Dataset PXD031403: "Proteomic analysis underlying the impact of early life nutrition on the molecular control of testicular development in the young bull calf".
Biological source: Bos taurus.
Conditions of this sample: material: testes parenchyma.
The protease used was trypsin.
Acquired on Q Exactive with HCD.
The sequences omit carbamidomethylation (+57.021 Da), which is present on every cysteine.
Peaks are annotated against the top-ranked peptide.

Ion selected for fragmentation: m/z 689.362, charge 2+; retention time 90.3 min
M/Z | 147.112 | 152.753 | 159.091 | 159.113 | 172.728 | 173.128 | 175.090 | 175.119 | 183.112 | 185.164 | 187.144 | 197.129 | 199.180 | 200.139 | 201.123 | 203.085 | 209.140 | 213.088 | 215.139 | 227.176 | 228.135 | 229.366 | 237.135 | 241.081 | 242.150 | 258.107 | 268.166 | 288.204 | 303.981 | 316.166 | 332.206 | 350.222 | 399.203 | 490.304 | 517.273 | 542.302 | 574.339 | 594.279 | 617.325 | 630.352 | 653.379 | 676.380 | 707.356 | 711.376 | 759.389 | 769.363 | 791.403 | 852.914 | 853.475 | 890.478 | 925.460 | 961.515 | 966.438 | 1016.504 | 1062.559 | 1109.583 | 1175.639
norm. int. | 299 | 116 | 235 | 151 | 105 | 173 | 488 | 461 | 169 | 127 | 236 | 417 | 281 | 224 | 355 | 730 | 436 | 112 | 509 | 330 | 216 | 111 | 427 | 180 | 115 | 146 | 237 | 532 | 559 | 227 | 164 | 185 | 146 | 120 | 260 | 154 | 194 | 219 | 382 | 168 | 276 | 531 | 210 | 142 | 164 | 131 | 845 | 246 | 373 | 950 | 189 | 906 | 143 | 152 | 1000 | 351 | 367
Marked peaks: 159.091 = imm(W) | 175.090 = a2+ | 175.119 = y1+ | 203.085 = b2+ | 316.166 = b3+ | 399.203 = b4-H2O+ | 490.304 = y4+ | 676.380 = y5+ | 791.403 = y6+ | 890.478 = y7+ | 961.515 = y8+ | 1062.559 = y9+ | 1175.639 = y10+
ID: AMLTAVDWTLTR
ID confidence: almost certain
Runners-up: none found
Chemical formula: C61H100N16O18S
Theoretical neutral mass: 1376.7122 Da
Bonds covered: 8 of 11
Protein: Endoplasmic reticulum transmembrane helix translocase (ATP13A1, F1MYA8)
Protein positions: 588-599
Organism: Bos taurus